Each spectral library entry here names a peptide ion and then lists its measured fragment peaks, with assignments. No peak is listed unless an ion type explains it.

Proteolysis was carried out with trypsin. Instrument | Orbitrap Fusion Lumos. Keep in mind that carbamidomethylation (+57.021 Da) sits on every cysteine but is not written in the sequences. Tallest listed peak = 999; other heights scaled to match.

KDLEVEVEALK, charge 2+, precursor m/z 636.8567
1144.5974; 270 (y10)
1029.5730; 247 (y9)
1013.4979; 241 (b9)
916.4944; 421 (y8)
813.4241; 174 (b7)
787.4565; 205 (y7)
714.3616; 159 (b6)
688.3857; 166 (y6)
357.2143; 144 (b3)
260.1964; 320 (y2)
244.1287; 202 (b2)
227.1018; 156 (b2-17)
226.1190; 183 (b2-18)
147.1125; 715 (y1)
130.0858; 275 (y1-17)
129.1021; 999 (y1-18)
Assignment confidence: secure